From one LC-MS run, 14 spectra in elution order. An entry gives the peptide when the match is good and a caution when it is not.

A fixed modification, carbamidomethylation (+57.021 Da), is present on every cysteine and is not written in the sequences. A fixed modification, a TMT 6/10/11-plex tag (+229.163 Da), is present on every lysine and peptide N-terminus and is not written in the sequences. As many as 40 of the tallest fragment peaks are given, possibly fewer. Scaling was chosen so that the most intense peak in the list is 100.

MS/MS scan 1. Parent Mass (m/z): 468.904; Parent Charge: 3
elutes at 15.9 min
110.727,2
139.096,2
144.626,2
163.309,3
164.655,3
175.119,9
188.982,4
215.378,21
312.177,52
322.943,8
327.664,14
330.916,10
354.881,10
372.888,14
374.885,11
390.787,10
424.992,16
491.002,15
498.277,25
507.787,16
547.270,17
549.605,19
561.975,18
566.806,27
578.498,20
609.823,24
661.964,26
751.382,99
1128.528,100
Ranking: {"SRT[Phospho]PVQDHR": "60%", "S[Phospho]RTPVQDHR": "30%"}
The doubt is over which residue is modified.
Species: Homo sapiens
Fragment assignments, taking the likeliest candidate: 175.119 y1, 312.177 y2, 327.664 b3^2+, 751.382 b4, 547.270 b7^2+, 498.277 b7-H3PO4^2+, 566.806 b8-H3PO4^2+

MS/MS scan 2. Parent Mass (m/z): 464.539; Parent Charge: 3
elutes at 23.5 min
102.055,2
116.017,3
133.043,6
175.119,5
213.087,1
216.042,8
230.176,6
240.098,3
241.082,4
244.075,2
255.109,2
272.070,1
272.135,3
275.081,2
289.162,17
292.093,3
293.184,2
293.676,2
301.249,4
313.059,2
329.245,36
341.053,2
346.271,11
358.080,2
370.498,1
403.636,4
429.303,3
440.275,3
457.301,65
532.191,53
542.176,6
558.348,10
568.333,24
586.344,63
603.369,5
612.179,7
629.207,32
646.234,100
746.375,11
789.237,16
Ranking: {"VQECNY[Phospho]NR": "99%"}
Intensity explained: 81%; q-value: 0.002; Species: Homo sapiens
Fragment assignments: 175.119 y1, 289.162 y2, 532.191 y3, 646.234 y4, 403.636 y5^2+, 457.301 b2, 586.344 b3, 746.375 b4, 272.135 y2-NH3, 629.207 y4-NH3, 789.237 y5-NH3, 440.275 b2-NH3, 568.333 b3-H2O, 429.303 a2, 558.348 a3, 275.081 internal-CN, 358.080 internal-NY[Phospho], 102.055 imm(E), 133.043 imm(C(cam)), 216.042 imm(Y(ph))

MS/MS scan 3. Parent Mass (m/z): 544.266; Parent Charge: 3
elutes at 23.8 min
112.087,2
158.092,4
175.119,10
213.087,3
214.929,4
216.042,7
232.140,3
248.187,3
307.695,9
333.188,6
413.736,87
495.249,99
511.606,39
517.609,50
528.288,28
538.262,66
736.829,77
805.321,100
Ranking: {"EVRPDTQY[Phospho]TGR": "99%"}
Intensity explained: 61%; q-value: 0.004; Species: Homo sapiens
Fragment assignments: 175.119 y1, 232.140 y2, 333.188 y3, 805.321 y6, 307.695 b3^2+, 413.736 b5^2+, 528.288 b7^2+, 158.092 y1-NH3, 511.606 precursor-H3PO4^3+, 538.262 precursor-H2O^3+, 213.087 internal-PD, 112.087 imm(R-NH3), 216.042 imm(Y(ph))

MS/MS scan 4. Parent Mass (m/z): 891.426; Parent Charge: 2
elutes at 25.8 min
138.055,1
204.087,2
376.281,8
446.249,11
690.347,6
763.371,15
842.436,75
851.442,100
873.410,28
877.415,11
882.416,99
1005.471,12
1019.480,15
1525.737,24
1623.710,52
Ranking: {"SESTENQSY[Phospho]AK": "99%"}
Intensity explained: 55%; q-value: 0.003; Species: Homo sapiens
Fragment assignments: 376.281 y1, 690.347 y3, 1019.480 y6, 446.249 b2, 763.371 b5, 877.415 b6, 1005.471 b7, 842.436 precursor-H3PO4^2+, 882.416 precursor-H2O^2+

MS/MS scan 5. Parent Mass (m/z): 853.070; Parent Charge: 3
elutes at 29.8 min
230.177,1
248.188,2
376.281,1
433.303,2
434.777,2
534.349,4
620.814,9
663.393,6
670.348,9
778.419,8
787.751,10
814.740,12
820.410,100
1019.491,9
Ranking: {"SKGHY[Phospho]EVTGS[Phospho]DDETGK": "80%", "SKGHY[Phospho]EVT[Phospho]GSDDETGK": "15%"}
The doubt is over which residue is modified.
Species: Homo sapiens
Fragment assignments, taking the likeliest candidate: 376.281 y1, 433.303 y2, 534.349 y3, 663.393 y4, 778.419 y5, 434.777 b4^2+, 620.814 b6^2+, 670.348 b7^2+, 1019.491 y8-H3PO4, 820.410 precursor-H3PO4^3+

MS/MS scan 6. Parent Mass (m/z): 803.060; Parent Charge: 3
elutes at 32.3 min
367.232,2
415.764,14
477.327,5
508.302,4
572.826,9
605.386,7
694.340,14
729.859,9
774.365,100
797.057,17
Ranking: {"GKADGGAEY[Phospho]ATY[Phospho]QTK": "85%", "GKADGGAEY[Phospho]AT[Phospho]YQTK": "10%"}
The doubt is over which residue is modified.
Intensity explained: 43%
Fragment assignments, taking the likeliest candidate: 477.327 y2, 605.386 y3, 415.764 b4^2+, 508.302 b7^2+, 572.826 b8^2+, 694.340 b9^2+, 729.859 b10^2+, 797.057 precursor-H2O^3+

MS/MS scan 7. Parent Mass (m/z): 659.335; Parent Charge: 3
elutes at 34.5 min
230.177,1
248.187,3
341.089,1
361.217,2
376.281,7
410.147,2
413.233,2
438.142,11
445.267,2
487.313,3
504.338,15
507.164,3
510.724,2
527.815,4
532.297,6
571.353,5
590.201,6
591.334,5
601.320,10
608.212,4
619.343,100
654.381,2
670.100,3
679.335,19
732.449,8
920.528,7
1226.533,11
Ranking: {"SQSSPPY[Phospho]STIDQK": "90%", "SQSS[Phospho]PPYSTIDQK": "5%"}
The doubt is over which residue is modified.
Intensity explained: 36%; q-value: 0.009; Species: Homo sapiens
Fragment assignments, taking the likeliest candidate: 376.281 y1, 504.338 y2, 732.449 y4, 920.528 y6, 679.335 y9^2+, 445.267 b2, 532.297 b3, 487.313 y2-NH3, 601.320 b4-H2O, 1226.533 b9-H2O

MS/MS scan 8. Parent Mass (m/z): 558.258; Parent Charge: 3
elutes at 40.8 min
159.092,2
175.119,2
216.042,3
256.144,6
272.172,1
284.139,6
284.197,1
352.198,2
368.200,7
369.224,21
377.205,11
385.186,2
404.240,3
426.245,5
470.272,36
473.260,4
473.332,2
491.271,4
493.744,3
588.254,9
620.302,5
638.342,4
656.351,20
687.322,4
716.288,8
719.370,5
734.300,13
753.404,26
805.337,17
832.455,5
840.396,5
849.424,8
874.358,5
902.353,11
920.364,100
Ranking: {"SSSY[Phospho]ADPWTPPR": "99%"}
Intensity explained: 84%; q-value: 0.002; Species: Homo sapiens
Fragment assignments: 175.119 y1, 272.172 y2, 369.224 y3, 470.272 y4, 656.351 y5, 753.404 y6, 377.205 y6^2+, 491.271 b3, 734.300 b4, 805.337 b5, 920.364 b6, 352.198 y3-NH3, 638.342 y5-H2O, 368.200 y6-H2O^2+, 473.260 b3-H2O, 716.288 b4-H2O, 902.353 b6-H2O, 256.144 internal-PW-CO, 284.139 internal-PW, 385.186 internal-PWT, 159.092 imm(W), 216.042 imm(Y(ph))

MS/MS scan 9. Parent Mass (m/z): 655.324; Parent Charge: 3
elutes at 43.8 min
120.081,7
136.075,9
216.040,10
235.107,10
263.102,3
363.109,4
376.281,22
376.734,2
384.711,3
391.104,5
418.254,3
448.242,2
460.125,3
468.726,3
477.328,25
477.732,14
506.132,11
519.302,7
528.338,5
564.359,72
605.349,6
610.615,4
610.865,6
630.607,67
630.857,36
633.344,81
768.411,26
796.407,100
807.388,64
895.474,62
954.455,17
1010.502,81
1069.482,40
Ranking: {"STTNYVDFY[Phospho]STK": "99%"}
Intensity explained: 83%; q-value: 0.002; Species: Homo sapiens
Fragment assignments: 376.281 y1, 477.328 y2, 564.359 y3, 807.388 y4, 954.455 y5, 477.732 y5^2+, 1069.482 y6, 418.254 b2, 519.302 b3, 633.344 b4, 796.407 b5, 895.474 b6, 1010.502 b7, 468.726 y5-H2O^2+, 605.349 a4, 768.411 a5, 235.107 internal-DF-CO, 263.102 internal-DF, 363.109 internal-FY[Phospho]-CO, 391.104 internal-FY[Phospho], 506.132 internal-DFY[Phospho], 120.081 imm(F), 136.075 imm(Y)

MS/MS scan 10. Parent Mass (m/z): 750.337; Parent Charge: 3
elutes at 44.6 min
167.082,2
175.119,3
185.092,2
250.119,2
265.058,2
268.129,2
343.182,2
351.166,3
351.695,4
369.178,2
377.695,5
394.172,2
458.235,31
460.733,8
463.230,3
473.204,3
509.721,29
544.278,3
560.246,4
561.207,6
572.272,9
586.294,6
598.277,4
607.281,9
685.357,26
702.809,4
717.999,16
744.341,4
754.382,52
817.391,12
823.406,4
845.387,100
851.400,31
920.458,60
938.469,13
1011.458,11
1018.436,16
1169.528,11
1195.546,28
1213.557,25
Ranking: {"Y[Phospho]VLCPSTTPS[Phospho]PAQPADR": "98%"}
Intensity explained: 77%; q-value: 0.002; Species: Homo sapiens
Fragment assignments: 175.119 y1, 458.235 y4, 586.294 y5, 754.382 y7, 377.695 y7^2+, 1018.436 y9, 509.721 y9^2+, 560.246 y10^2+, 702.809 y13^2+, 473.204 b1, 572.272 b2, 685.357 b3, 845.387 b4, 369.178 y7-NH3^2+, 823.406 y8-H3PO4, 920.458 y9-H3PO4, 460.733 y9-H3PO4^2+, 1011.458 b6-H2O, 1213.557 b8-H2O, 544.278 a2, 817.391 a4, 744.341 precursor-H2O^3+, 167.082 internal-PS-H2O, 185.092 internal-PS, 265.058 internal-PS[Phospho], 561.207 internal-PS[Phospho]PAQ

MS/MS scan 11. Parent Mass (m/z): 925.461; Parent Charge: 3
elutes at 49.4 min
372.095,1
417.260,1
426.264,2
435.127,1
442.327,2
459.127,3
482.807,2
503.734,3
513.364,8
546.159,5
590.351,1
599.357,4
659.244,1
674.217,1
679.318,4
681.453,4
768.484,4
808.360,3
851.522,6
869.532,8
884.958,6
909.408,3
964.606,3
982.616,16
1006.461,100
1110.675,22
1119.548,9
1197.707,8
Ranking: {"VLAPASTLQSSY[Phospho]QIPTENSMTAR": "80%", "VLAPASTLQSS[Phospho]YQIPTENSMTAR": "20%"}
The doubt is over which residue is modified.
Species: Homo sapiens
Fragment assignments, taking the likeliest candidate: 679.318 y6, 808.360 y7, 909.408 y8, 1006.461 y9, 503.734 y9^2+, 1119.548 y10, 442.327 b2, 513.364 b3, 681.453 b5, 768.484 b6, 869.532 b7, 982.616 b8, 1110.675 b9, 1197.707 b10, 851.522 b7-H2O, 964.606 b8-H2O, 372.095 internal-Y[Phospho]Q, 459.127 internal-SY[Phospho]Q, 546.159 internal-QSSY[Phospho]

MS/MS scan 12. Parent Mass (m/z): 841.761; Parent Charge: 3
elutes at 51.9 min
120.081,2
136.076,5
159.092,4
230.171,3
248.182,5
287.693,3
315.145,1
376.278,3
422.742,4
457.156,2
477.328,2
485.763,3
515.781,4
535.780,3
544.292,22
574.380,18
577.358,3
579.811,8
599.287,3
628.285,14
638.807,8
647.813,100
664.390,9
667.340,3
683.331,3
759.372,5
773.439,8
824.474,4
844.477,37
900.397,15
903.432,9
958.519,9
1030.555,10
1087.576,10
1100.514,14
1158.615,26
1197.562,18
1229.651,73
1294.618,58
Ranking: {"LNTTNAWGAAPPSLGSQPLY[Phospho]R": "99%"}
Intensity explained: 77%; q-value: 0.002; Species: Homo sapiens
Fragment assignments: 628.285 y4, 900.397 y7, 1100.514 y9, 1197.562 y10, 599.287 y10^2+, 1294.618 y11, 647.813 y11^2+, 683.331 y12^2+, 773.439 b5, 844.477 b6, 1030.555 b7, 1087.576 b8, 1158.615 b9, 1229.651 b10, 638.807 y11-H2O^2+, 315.145 internal-AWG, 136.076 imm(Y), 159.092 imm(W), 230.171 tag ion

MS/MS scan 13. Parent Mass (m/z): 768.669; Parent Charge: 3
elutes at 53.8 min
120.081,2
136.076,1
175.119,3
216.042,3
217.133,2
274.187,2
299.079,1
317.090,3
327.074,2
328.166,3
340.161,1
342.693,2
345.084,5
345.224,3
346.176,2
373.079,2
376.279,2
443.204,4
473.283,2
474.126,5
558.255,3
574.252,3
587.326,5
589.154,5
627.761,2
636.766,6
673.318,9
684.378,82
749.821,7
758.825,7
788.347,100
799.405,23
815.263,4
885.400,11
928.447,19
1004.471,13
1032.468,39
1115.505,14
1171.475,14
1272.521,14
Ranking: {"TY[Phospho]VDPFTY[Phospho]EDPNQAVR": "98%"}
Intensity explained: 96%; Species: Homo sapiens
Fragment assignments: 175.119 y1, 274.187 y2, 345.224 y3, 473.283 y4, 587.326 y5, 684.378 y6, 342.693 y6^2+, 799.405 y7, 928.447 y8, 1171.475 y9, 1272.521 y10, 636.766 y10^2+, 758.825 y12^2+, 574.252 b2, 673.318 b3, 788.347 b4, 885.400 b5, 1032.468 b6, 627.761 y10-H2O^2+, 749.821 y12-H2O^2+, 1115.505 b7-H2O, 1004.471 a6, 317.090 internal-TY[Phospho]-CO, 327.074 internal-TY[Phospho]-H2O, 328.166 internal-PFT-H2O, 340.161 internal-PNQ, 345.084 internal-TY[Phospho], 346.176 internal-PFT, 373.079 internal-Y[Phospho]E, 474.126 internal-TY[Phospho]E, 589.154 internal-TY[Phospho]ED, 120.081 imm(F), 136.076 imm(Y), 216.042 imm(Y(ph))

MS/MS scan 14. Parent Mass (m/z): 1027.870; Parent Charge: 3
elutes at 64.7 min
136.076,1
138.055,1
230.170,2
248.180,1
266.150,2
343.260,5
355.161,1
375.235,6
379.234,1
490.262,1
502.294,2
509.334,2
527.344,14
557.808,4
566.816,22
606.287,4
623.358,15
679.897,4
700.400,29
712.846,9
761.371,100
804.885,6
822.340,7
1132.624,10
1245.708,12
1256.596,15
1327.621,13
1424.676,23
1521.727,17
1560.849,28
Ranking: {"LPSPPGPQELLDSPPALY[Phospho]AEPLDSLR": "90%"}
Intensity explained: 84%; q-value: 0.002; Species: Homo sapiens
Fragment assignments: 375.235 y3, 490.262 y4, 700.400 y6, 1256.596 y10, 1327.621 y11, 1424.676 y12, 712.846 y12^2+, 1521.727 y13, 761.371 y13^2+, 804.885 y14^2+, 343.260 b1, 527.344 b3, 1132.624 b9, 1245.708 b10, 1560.849 b13, 509.334 b3-H2O, 266.150 internal-PPA, 355.161 internal-PQE, 379.234 internal-PPAL, 606.287 internal-PPGPQE, 136.076 imm(Y), 230.170 tag ion

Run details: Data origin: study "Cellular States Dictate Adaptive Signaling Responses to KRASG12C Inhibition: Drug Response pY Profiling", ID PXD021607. The sample is from Homo sapiens. Cells lysed in denaturing buffer, reduced/alkylated, trypsin digested, desalted; anti-phosphotyrosine (pY-1000) immunoprecipitation, TMT labelling, IMAC enrichment; nanoLC-MS/MS on Q Exactive HF-X with TMT quantification. Conditions of this sample: material: KRAS G12C lung cancer cell lines; genotype: KRAS G12C; extract: phosphotyrosine peptide enrichment (anti-pY-1000 and IMAC). Proteolytic enzyme: trypsin.